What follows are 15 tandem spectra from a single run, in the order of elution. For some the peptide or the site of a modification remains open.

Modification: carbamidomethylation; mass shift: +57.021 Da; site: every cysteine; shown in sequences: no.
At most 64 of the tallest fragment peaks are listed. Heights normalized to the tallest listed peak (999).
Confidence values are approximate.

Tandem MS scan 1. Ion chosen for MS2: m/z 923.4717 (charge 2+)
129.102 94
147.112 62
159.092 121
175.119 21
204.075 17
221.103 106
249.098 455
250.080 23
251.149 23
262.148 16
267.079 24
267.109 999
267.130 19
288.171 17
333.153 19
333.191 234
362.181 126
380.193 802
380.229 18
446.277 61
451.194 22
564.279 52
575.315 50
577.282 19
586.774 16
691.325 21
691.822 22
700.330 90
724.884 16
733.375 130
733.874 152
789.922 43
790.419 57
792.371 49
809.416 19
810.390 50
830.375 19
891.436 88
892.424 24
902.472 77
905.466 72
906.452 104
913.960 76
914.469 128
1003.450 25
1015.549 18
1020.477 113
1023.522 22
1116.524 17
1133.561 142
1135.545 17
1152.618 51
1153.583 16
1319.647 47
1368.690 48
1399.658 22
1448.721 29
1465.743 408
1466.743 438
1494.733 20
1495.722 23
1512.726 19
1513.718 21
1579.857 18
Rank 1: EHIPSEHLNNVEIWK selected as M+1 (confident)
Share of listed intensity explained: 81% | Bond coverage: 11 of 14 | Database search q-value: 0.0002 | Protein's organism: Nematostella vectensis | Neutral mass: 1844.929 Da (M+1 peak)
Fragment ions:
ion	m/z
y1	147.11
y2	333.19
y3	446.28
y4	575.32
y7	902.47
y8	1015.55
y9	1152.62
y11	1368.69
y12	1465.74
y12++	733.38
y13++	789.92
b2	267.11
b3	380.19
b5	564.28
b7	830.38
b12	1399.66
b12++	700.33
b13	1512.73
y1-H2O	129.10
y12-NH3	1448.72
b2-H2O	249.10
b3-H2O	362.18
b12-H2O++	691.33
b12-NH3++	691.82
b13-H2O	1494.73
b13-NH3	1495.72
precursor-H2O++	913.96
int HI	251.15
int PSEH	451.19
Imm-W	159.09
y12++ isotope	733.87
y13++ isotope	790.42
precursor-H2O++ isotope	914.47
y12 isotope	1466.74
b13 isotope	1513.72

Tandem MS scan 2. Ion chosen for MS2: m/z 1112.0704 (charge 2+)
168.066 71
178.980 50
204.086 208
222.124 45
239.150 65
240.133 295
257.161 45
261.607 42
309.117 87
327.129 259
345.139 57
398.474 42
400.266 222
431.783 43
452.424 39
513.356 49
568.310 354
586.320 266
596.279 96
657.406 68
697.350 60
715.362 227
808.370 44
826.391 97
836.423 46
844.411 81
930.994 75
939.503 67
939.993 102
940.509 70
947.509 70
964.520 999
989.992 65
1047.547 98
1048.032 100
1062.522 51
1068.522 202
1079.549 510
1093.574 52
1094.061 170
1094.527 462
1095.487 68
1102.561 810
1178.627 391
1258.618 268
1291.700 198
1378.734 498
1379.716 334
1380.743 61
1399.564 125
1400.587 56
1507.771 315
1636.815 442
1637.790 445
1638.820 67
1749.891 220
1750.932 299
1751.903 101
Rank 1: ESQKLEESLVDGSYGSIRPK selected as M+1 (confident)
Share of listed intensity explained: 62% | Bond coverage: 13 of 19 | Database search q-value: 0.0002 | Protein's organism: Nematostella vectensis | Neutral mass: 2222.126 Da (M+1 peak)
Fragment ions:
ion	m/z
y3	400.27
y4	513.36
y6	657.41
y9	964.52
y10	1079.55
y11	1178.63
y12	1291.70
y13	1378.73
y14	1507.77
y15	1636.82
y16	1749.89
y17++	939.50
b3	345.14
b5	586.32
b6	715.36
b7	844.41
b11	1258.62
b18++	989.99
y10-NH3	1062.52
y17-NH3++	930.99
b3-H2O	327.13
b5-H2O	568.31
b6-H2O	697.35
b7-H2O	826.39
precursor-H2O++	1102.56
int QK	257.16

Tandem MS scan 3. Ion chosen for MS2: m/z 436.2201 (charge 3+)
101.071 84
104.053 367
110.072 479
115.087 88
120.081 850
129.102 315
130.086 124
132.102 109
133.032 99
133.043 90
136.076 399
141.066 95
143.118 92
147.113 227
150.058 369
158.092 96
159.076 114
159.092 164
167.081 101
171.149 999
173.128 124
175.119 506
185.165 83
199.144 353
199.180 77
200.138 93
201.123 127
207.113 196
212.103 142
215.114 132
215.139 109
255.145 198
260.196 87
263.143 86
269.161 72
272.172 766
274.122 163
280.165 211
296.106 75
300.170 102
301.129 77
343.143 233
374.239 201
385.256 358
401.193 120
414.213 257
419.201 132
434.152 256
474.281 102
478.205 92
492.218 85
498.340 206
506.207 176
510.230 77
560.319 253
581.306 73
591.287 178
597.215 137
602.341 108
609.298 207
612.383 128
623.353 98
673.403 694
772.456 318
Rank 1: ICCYPNILPR selected as M+1 (confident)
Share of listed intensity explained: 24% | Bond coverage: 8 of 9 | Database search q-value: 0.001 | Neutral mass: 1305.638 Da (M+1 peak)
Fragment ions:
ion	m/z
y1	175.12
y2	272.17
y3	385.26
y4	498.34
y5	612.38
b2	274.12
b3	434.15
b4	597.22
y1-NH3	158.09
y2-NH3	255.15
Imm-C(cam)	133.04
Imm-Y	136.08

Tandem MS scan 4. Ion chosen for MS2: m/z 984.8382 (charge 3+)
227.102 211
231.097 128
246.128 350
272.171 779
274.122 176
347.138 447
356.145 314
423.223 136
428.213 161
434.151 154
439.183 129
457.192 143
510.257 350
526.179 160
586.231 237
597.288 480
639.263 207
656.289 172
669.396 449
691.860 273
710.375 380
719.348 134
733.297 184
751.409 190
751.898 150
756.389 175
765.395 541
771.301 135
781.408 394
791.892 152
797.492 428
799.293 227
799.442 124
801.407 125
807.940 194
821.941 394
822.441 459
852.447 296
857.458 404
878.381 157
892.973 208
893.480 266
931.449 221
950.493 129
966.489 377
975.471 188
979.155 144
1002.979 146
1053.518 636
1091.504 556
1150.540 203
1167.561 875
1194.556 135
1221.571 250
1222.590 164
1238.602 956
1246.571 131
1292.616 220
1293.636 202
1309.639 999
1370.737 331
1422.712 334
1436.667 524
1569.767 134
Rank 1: KLGEQLKPEETEFLAANSNAALSSFEK selected as M+1 (confident)
Share of listed intensity explained: 61% | Bond coverage: 15 of 26 | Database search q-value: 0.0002 | Protein's organism: Nematostella vectensis | Neutral mass: 2951.493 Da (M+1 peak)
Fragment ions:
ion	m/z
y3	423.22
y4	510.26
y5	597.29
y6	710.38
y7	781.41
y8	852.45
y9	966.49
y10	1053.52
y11	1167.56
y12	1238.60
y13	1309.64
y14	1422.71
b6	669.40
b7	797.49
b12++	691.86
b13++	765.40
b14++	821.94
b15++	857.46
b16++	892.97
y11-NH3	1150.54
y12-NH3	1221.57
y13-NH3	1292.62
b13-H2O++	756.39
int PE	227.10
int ET	231.10
int PEE	356.15
int LGEQ	428.21
int PEET	457.19
int PEETE	586.23
b14++ isotope	822.44
b16++ isotope	893.48

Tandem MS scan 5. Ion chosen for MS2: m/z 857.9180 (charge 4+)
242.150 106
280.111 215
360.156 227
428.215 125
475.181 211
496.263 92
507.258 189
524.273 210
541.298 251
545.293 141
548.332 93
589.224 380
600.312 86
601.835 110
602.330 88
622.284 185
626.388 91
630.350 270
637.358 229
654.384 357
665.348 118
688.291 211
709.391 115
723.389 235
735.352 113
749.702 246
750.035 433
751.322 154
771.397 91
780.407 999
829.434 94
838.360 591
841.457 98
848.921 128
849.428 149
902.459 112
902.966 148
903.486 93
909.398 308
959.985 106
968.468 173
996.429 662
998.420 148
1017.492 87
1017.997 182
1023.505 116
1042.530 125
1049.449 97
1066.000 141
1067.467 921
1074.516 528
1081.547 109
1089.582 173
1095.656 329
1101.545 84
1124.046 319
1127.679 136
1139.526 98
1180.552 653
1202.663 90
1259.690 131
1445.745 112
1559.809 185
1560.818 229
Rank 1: VNGHTRPVLDLGWNPFDDNVIASASEDCSIK selected as M+2 (confident)
Share of listed intensity explained: 70% | Bond coverage: 18 of 30 | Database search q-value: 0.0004 | Protein's organism: Nematostella vectensis | Neutral mass: 3427.643 Da (M+2 peak)
Fragment ions:
ion	m/z
y4	507.26
y5	622.28
y6	751.32
y7	838.36
y8	909.40
y9	996.43
y10	1067.47
y11	1180.55
b6	665.35
b10	1089.58
b10++	545.29
b11	1202.66
b11++	601.84
b12	1259.69
b12++	630.35
b13++	723.39
b14	1559.81
b14++	780.41
b16++	902.46
b17++	959.99
b18++	1017.49
b19++	1074.52
b20++	1124.05
b20+++	749.70
y10-H2O	1049.45
b14-H2O++	771.40
b19-NH3++	1066.00
int PFD	360.16
int PFDD	475.18
int PFDDN	589.22
int PFDDNV	688.29
b20+++ isotope	750.04
b16++ isotope	902.97
b18++ isotope	1018.00
b14 isotope	1560.82

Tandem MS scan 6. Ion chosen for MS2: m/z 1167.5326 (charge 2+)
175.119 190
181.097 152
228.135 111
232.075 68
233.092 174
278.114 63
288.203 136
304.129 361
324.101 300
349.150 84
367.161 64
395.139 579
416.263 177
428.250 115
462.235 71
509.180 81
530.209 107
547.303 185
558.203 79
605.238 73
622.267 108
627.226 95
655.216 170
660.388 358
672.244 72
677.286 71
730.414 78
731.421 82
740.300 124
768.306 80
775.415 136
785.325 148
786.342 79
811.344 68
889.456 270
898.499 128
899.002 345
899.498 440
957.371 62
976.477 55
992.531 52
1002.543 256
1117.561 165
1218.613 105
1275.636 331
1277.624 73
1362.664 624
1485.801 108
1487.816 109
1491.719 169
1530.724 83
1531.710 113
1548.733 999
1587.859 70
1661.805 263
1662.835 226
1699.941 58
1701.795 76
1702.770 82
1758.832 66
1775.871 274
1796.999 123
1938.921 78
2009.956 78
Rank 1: YCAYNLGESGTDINDLMQLR selected as M+1 (confident)
Share of listed intensity explained: 66% | Bond coverage: 18 of 19 | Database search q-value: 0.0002 | Protein's organism: Nematostella vectensis | Neutral mass: 2333.051 Da (M+1 peak)
Fragment ions:
ion	m/z
y1	175.12
y2	288.20
y3	416.26
y4	547.30
y5	660.39
y6	775.42
y7	889.46
y8	1002.54
y9	1117.56
y10	1218.61
y11	1275.64
y12	1362.66
y13	1491.72
y14	1548.73
y15	1661.81
y16	1775.87
y17	1938.92
y18	2009.96
b2	324.10
b3	395.14
b4	558.20
b5	672.24
b6	785.33
y14-H2O	1530.72
y14-NH3	1531.71
y16-NH3	1758.83
b5-NH3	655.22
b6-NH3	768.31
a4	530.21
int NL	228.14
int CA	232.08
int YN	278.11
int AYN	349.15
int AYNL	462.24
int CAYN	509.18

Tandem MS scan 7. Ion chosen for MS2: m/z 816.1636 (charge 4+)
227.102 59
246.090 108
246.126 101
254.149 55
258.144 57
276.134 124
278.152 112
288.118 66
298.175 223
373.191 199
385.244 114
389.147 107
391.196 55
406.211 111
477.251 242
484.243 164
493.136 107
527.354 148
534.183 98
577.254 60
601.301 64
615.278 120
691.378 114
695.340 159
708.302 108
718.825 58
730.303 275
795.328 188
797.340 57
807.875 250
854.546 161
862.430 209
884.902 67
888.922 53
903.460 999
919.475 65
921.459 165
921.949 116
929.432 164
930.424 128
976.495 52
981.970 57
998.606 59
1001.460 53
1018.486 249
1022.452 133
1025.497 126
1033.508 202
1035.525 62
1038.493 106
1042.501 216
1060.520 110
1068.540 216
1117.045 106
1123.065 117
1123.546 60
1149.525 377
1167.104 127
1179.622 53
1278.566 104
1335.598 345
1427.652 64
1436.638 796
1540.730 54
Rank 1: VICIDVNDPVANNLNDIDDVEKHMPGLIK selected as M+1 (doubtful) or VICIDVNDPVANN[Deamidated]LNDIDDVEKHMPGLIK (doubtful) or VICIDVNDPVANNLN[Deamidated]DIDDVEKHMPGLIK (doubtful)
Neutral mass: 3260.625 Da (M+1 peak)
Fragment ions under the best match:
ion	m/z
y5	527.35
y15++	862.43
y19++	1068.54
b3	373.19
b5	601.30
b8	929.43

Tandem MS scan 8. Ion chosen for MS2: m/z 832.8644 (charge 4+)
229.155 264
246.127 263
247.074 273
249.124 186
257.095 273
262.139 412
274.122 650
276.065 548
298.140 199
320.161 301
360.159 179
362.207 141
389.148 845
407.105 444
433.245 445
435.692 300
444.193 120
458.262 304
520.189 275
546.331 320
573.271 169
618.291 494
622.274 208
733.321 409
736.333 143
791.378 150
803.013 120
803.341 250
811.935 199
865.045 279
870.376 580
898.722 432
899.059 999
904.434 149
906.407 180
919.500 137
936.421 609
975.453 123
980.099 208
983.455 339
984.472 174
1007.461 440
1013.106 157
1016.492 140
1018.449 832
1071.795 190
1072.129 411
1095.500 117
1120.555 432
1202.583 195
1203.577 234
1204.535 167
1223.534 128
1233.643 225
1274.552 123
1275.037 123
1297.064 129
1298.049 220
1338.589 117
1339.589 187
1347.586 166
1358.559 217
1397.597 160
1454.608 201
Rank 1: LCDMLTSVGDRFSEDEIDEMLHDCPVDK selected as M+2 (confident)
Share of listed intensity explained: 63% | Bond coverage: 16 of 27 | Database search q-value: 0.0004 | Protein's organism: Nematostella vectensis | Neutral mass: 3327.428 Da (M+2 peak)
Fragment ions:
ion	m/z
y2	262.14
y4	458.26
y5	618.29
y6	733.32
y7	870.38
y7++	435.69
y8	983.46
y10++	622.27
y11	1358.56
y12++	736.33
y20+++	803.01
y22++	1297.06
y22+++	865.05
y23++	1347.59
y23+++	898.72
y24+++	936.42
y25+++	980.10
y26+++	1018.45
y27+++	1071.80
b2	274.12
b3	389.15
b4	520.19
y23-H2O++	1338.59
b7-H2O	803.34
a2	246.13
int DM	247.07
int CD	276.07
int DML	360.16
int CDM	407.11
y23+++ isotope	899.06
y27+++ isotope	1072.13

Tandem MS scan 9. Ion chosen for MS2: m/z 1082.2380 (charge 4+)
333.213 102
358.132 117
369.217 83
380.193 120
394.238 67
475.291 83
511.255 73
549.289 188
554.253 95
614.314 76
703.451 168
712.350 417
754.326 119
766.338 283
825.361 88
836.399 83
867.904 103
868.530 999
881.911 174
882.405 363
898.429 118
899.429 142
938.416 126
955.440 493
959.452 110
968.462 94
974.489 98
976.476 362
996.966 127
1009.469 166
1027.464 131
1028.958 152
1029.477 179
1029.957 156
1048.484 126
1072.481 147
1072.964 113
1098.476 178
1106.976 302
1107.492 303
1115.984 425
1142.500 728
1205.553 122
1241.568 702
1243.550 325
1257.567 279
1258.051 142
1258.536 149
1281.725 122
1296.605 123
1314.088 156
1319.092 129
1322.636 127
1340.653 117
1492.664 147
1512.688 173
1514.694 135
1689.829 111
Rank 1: LEHSSPDSRPDQGENLFM[Oxidation]SSPGEINAGDVVDEWYSEVSK selected as M+2 (fairly confident)
Share of listed intensity explained: 52% | Bond coverage: 20 of 38 | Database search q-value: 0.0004 | Protein's organism: Nematostella vectensis | Neutral mass: 4324.923 Da (M+2 peak)
Fragment ions:
ion	m/z
y3	333.21
y5	549.29
y6	712.35
y7	898.43
y8	1027.46
y9	1142.50
y10	1241.57
y13	1512.69
b3	380.19
b5	554.25
b7	766.34
b9	1009.47
b15++	825.36
b16++	881.91
b17++	955.44
b18++	1028.96
b19++	1072.48
b20++	1115.98
b24++	1314.09
b28++	1492.66
y11-H2O	1322.64
b20-H2O++	1106.98
int PGEIN	511.26
b16++ isotope	882.41
y7 isotope	899.43

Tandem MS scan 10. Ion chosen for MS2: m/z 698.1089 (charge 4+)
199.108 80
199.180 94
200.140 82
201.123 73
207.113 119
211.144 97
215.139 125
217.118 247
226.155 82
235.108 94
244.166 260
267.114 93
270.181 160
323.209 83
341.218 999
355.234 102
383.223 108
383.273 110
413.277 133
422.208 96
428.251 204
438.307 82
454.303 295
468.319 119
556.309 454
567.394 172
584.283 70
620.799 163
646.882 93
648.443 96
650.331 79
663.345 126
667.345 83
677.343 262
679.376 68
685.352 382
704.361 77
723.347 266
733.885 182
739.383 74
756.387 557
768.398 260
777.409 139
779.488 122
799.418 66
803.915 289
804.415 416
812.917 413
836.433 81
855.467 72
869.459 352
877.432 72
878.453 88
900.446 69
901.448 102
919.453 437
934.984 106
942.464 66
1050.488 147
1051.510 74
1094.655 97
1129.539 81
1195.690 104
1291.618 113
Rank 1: AKEFLDLGHNDLISALMYAEGASPPK selected as M+2 (confident)
Share of listed intensity explained: 63% | Bond coverage: 15 of 25 | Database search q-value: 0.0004 | Protein's organism: Nematostella vectensis | Neutral mass: 2788.406 Da (M+2 peak)
Fragment ions:
ion	m/z
y2	244.17
y3	341.22
y4	428.25
y6	556.31
y7	685.35
y8	756.39
y9	919.45
y10	1050.49
b2	200.14
b6	704.36
b11++	620.80
b12++	677.34
b13++	733.89
b14++	777.41
b15++	812.92
b16++	869.46
b17++	934.98
y2-H2O	226.16
y3-H2O	323.21
y7-H2O	667.35
y9-H2O	901.45
b14-H2O++	768.40
b15-H2O++	803.92
b15-NH3++	804.42
int IS	201.12
int YA-CO	207.11
int YA	235.11

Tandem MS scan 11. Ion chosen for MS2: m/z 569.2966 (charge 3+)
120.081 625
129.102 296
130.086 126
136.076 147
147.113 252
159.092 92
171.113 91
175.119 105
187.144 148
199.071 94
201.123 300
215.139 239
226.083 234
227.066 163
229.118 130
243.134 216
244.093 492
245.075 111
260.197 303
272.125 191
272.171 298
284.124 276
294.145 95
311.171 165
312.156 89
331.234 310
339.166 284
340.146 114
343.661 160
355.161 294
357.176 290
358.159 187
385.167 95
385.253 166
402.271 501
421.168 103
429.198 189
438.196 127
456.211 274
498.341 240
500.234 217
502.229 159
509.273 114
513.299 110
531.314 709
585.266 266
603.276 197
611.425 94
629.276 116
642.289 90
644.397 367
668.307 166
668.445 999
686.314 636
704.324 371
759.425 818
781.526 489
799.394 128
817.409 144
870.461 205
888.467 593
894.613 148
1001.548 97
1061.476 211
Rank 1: TPGEAFTLEDIEAALK selected as M+1 (confident)
Share of listed intensity explained: 67% | Bond coverage: 12 of 15 | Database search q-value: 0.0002 | Protein's organism: Nematostella vectensis | Neutral mass: 1704.868 Da (M+1 peak)
Fragment ions:
ion	m/z
y1	147.11
y2	260.20
y3	331.23
y4	402.27
y5	531.31
y6	644.40
y7	759.43
y8	888.47
y9	1001.55
b4	385.17
b5	456.21
b6	603.28
b7	704.32
b8	817.41
b10	1061.48
y1-H2O	129.10
y1-NH3	130.09
y5-H2O	513.30
y8-H2O	870.46
b5-H2O	438.20
b6-H2O	585.27
b7-H2O	686.31
b8-H2O	799.39
a2	171.11
a4	357.18
int TL-CO	187.14
int DI-CO	201.12
int TL	215.14
int ED-H2O	227.07
int DI	229.12
int LE	243.13
int ED	245.08
int EAA	272.13
int PGE	284.12
int PGEA	355.16
int LED	358.16
int DIEA	429.20
int PGEAF	502.23
Imm-F	120.08

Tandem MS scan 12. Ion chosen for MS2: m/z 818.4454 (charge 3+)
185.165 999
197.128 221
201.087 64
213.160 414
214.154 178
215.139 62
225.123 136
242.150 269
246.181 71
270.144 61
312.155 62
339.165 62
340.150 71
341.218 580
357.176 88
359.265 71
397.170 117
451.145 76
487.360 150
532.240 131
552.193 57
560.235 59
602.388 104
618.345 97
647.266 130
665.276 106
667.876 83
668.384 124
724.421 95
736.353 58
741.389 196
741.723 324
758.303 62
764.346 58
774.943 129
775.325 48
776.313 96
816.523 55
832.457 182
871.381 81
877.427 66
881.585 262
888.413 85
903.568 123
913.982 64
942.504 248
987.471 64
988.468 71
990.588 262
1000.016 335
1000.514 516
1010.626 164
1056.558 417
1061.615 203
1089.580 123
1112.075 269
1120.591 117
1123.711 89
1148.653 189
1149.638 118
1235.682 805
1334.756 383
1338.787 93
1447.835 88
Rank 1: VIQLDGYDTLVSSASSTLDKLVK selected as M+1 (confident)
Share of listed intensity explained: 71% | Bond coverage: 18 of 22 | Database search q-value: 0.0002 | Protein's organism: Nematostella vectensis | Neutral mass: 2452.314 Da (M+1 peak)
Fragment ions:
ion	m/z
y2	246.18
y3	359.27
y4	487.36
y5	602.39
y7	816.52
y9	990.59
y10	1061.62
y11	1148.65
y12	1235.68
y12++	618.35
y13	1334.76
y13++	667.88
y14	1447.84
y14++	724.42
y15++	774.94
y16++	832.46
y17++	913.98
y18++	942.50
y19++	1000.02
y20++	1056.56
y21++	1120.59
b2	213.16
b3	341.22
y21-NH3++	1112.08
b9-H2O	987.47
b9-NH3	988.47
a2	185.17
int TL-H2O	197.13
int IQ-CO	214.15
int TL	215.14
int IQ	242.15
int QLD	357.18
int DGYD	451.15
y19++ isotope	1000.51

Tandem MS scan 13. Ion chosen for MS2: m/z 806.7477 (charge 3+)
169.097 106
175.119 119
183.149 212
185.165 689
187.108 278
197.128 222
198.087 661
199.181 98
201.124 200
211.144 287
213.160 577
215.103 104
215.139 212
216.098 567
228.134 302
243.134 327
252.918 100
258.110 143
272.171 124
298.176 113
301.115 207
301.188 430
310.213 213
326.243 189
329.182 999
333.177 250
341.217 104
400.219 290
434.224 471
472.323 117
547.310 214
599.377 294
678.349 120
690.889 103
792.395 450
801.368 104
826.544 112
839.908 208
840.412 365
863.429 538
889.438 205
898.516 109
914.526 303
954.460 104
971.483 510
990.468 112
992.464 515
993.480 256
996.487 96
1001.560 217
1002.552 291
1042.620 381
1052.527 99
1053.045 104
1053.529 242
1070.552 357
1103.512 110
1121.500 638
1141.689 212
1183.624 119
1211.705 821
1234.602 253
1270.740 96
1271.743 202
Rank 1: VIIWNTEDVLLEEANMLTGEK selected as M+1 (confident)
Share of listed intensity explained: 37% | Bond coverage: 13 of 20 | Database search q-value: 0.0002 | Protein's organism: Nematostella vectensis | Neutral mass: 2417.221 Da (M+1 peak)
Fragment ions:
ion	m/z
y3	333.18
y4	434.22
y5	547.31
y6	678.35
y7	792.40
y8	863.43
y9	992.46
y10	1121.50
y11	1234.60
b2	213.16
b3	326.24
b8	971.48
b9	1070.55
b10	1183.62
y10-H2O	1103.51
b8-NH3	954.46
b9-H2O	1052.53
b9-NH3	1053.53
a2	185.17

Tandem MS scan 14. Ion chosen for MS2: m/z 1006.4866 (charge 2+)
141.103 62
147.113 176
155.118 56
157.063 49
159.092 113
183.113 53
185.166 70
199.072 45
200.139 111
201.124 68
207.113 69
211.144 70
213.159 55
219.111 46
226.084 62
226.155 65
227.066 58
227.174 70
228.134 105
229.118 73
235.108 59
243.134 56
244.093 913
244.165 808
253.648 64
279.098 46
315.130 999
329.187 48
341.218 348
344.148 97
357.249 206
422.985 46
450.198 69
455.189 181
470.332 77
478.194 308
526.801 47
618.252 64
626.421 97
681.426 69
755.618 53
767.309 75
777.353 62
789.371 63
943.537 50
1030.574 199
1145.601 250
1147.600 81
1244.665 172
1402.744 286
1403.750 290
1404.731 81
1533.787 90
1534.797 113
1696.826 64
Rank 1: DQAYMSAVDSWMGVLLPK selected as M+1 (confident)
Share of listed intensity explained: 74% | Bond coverage: 13 of 17 | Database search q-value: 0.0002 | Protein's organism: Nematostella vectensis | Neutral mass: 2010.959 Da (M+1 peak)
Fragment ions:
ion	m/z
y1	147.11
y2	244.17
y3	357.25
y4	470.33
y6	626.42
y8	943.54
y9	1030.57
y10	1145.60
y11	1244.67
y13	1402.74
y14	1533.79
y15	1696.83
b2	244.09
b3	315.13
b4	478.19
b7	767.31
y2-H2O	226.16
b2-H2O	226.08
b2-NH3	227.07
a4	450.20
int VL-CO	185.17
int AY-CO	207.11
int LP	211.14
int VL	213.16
int LL	227.17
int AY	235.11
Imm-W	159.09
y13 isotope	1403.75
y14 isotope	1534.80

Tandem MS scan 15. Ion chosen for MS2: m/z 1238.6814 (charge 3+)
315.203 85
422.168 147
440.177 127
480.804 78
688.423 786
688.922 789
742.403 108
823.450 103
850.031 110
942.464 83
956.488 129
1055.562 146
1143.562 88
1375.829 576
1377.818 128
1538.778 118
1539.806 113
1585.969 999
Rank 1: LGTEVELVDVGTETLPDGSTLPLPPVLLGILGSNPAK selected as M+2 (tentative)
Neutral mass: 3713.022 Da (M+2 peak)
Fragment ions:
ion	m/z
y3	315.20
y14	1375.83
y14++	688.42
y16	1585.97
y17++	850.03
b7	742.40
b9	956.49
b10	1055.56
b8-H2O	823.45
y14++ isotope	688.92

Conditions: The sample was obtained from Nematostella vectensis. Protease for the digest: trypsin. MS instrument: Q Exactive | fragmentation: HCD.